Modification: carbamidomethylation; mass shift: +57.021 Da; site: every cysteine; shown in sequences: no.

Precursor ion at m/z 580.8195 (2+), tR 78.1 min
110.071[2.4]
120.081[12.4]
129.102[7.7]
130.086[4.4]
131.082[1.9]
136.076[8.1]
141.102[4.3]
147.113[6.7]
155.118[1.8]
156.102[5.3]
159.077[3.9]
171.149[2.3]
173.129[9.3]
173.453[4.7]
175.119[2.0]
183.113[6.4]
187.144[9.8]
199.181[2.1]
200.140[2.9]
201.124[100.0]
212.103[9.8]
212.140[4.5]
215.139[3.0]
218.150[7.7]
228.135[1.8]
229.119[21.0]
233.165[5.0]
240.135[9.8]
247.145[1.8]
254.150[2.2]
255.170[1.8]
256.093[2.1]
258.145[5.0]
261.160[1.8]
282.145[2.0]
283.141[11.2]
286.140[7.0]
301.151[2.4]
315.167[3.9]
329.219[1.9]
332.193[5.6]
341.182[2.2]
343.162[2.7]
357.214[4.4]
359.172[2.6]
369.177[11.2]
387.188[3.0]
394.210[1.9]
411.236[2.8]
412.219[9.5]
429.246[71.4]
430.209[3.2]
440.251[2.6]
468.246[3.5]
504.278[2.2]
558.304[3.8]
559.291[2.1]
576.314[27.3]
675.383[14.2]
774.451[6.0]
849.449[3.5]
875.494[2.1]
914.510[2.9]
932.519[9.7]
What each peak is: immonium F at 120.081, y1-H2O at 129.102, y1-NH3 at 130.086, int. GT-CO at 131.082, y1 at 147.113, int. GT at 159.077, y2-H2O at 200.140, a2 at 201.124, int. PN at 212.103, y2 at 218.150, b2 at 229.119, int. VF at 247.145, a3 at 258.145, int. PNA at 283.141, b3 at 286.140, y3-NH3 at 315.167, y3 at 332.193, int. GTVV at 357.214, int. FPN at 359.172, b4-H2O at 369.177, b4 at 387.188, y4-H2O at 411.236, y4-NH3 at 412.219, y4 at 429.246, int. FPNA at 430.209, b5-H2O at 468.246, y5-NH3 at 559.291, y5 at 576.314, y6 at 675.383, y7 at 774.451, y8 at 875.494, y9-H2O at 914.510, y9 at 932.519
Peptide call: DIGTVVFPNAK
Probability correct: 99%
Alternatives: none in contention
Modifications: none
Calculated mass: 1159.6237 Da
Explained intensity: 77%
Bond coverage: 9 of 10
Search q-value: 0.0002
Protein match: Cytidylate kinase (cmk, Q8RII8)
Position in protein: 126-136
Protein's organism: Fusobacterium nucleatum
Measured neutral mass: 1159.624 Da
Order not fixed by the main ion series: D1-I2

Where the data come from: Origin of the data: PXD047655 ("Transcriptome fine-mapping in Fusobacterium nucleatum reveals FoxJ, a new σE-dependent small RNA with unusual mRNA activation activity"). This sample is of Fusobacterium nucleatum subsp. nucleatum ATCC 23726 origin. Proteolysis was carried out with trypsin. Acquired on Orbitrap Fusion with HCD.